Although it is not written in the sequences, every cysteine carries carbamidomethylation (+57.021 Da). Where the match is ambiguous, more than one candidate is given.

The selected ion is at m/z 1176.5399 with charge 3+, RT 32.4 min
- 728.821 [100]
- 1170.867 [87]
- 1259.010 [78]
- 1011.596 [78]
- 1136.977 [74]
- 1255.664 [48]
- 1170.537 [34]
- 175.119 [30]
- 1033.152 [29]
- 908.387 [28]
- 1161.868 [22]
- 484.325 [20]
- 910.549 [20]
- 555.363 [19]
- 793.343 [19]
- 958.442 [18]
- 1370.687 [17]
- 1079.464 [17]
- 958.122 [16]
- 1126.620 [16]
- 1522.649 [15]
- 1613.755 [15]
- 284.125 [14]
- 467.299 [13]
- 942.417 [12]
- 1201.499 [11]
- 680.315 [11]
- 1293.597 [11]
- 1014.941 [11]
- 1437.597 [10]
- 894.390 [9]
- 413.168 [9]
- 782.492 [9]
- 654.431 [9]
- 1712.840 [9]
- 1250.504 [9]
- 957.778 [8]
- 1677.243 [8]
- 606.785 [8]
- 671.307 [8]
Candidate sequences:
1. [+42.0106]-ASTEPERENREDETEVNEDEDTGAQVAPIVR (confidence 0.99)
PTMs: acetylation on the N-terminus | Molecular formula: C142H227N43O62 | Theoretical neutral mass: 3526.5932 Da | Precursor mass error: +1.3 ppm | Bond coverage: 17 of 30 | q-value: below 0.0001
Fragment assignments:
m/z 175.119: y1
m/z 284.125: b3-H2O
m/z 413.168: b4-H2O
m/z 467.299: y4-NH3
m/z 484.325: y4
m/z 555.363: y5
m/z 606.785: b10++
m/z 654.431: y6
m/z 671.307: b11++
m/z 728.821: b12++
m/z 782.492: y7
m/z 793.343: b13++
m/z 908.387: b15++
m/z 910.549: y9
m/z 942.417: b8
m/z 1011.596: y10
m/z 1014.941: b17++
m/z 1079.464: b18++
m/z 1126.620: y11
m/z 1136.977: b19++
m/z 1170.537: p-H2O+++
m/z 1170.867: p-NH3+++
m/z 1201.499: b20++
m/z 1250.504: b21-NH3++
m/z 1255.664: y12
m/z 1259.010: b21++
m/z 1293.597: y23++
m/z 1370.687: y13
m/z 1437.597: b25++
m/z 1522.649: b27++
m/z 1677.243: b30++
m/z 1712.840: y16

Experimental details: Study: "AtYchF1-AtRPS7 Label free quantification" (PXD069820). Species: Arabidopsis thaliana. Conditions of this sample: material: whole seedlings; time: 11 days old. Proteins were cut into peptides with trypsin. Instrument: Orbitrap Fusion Lumos, HCD.